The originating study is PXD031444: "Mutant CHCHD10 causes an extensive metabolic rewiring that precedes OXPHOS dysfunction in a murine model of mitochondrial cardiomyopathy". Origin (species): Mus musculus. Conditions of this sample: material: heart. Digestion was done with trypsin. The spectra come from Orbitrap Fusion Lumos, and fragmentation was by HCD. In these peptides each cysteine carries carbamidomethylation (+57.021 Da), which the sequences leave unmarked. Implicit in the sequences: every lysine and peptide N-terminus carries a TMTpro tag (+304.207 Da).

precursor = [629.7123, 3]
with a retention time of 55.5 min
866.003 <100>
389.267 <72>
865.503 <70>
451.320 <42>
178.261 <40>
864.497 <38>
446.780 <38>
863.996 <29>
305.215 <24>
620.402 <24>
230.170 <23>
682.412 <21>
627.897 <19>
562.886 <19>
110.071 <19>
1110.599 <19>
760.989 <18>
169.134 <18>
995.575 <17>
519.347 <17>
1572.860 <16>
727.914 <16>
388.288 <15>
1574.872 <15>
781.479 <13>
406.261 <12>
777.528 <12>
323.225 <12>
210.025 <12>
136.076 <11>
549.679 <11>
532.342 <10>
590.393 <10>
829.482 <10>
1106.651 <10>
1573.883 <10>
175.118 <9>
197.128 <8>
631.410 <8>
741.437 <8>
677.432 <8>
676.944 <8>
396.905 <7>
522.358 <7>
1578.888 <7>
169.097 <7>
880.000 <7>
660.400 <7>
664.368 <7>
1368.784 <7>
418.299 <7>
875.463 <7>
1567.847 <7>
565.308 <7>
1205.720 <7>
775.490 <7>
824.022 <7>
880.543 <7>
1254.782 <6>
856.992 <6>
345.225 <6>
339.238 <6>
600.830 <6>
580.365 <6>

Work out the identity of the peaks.
- 451.320: y1
- 777.528: y4
- 389.267: y4++
- 446.780: y5++
- 1106.651: y7
- 1205.720: y8
- 1368.784: y9
- 741.437: y10++
- 406.261: b1
- 519.347: b2
- 682.412: b3
- 781.479: b4
- 880.543: b5
- 995.575: b6
- 1110.599: b7
- 590.393: y2-NH3
- 136.076: immonium Y
- 305.215: whole tag

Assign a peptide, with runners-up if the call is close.
TIYVVDN[Deamidated]GLRK
Confidence: 0.99

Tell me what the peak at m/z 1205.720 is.
For m/z 1205.720, the assignment is y8: the last 8 residues (VVDNGLRK), charge 1+.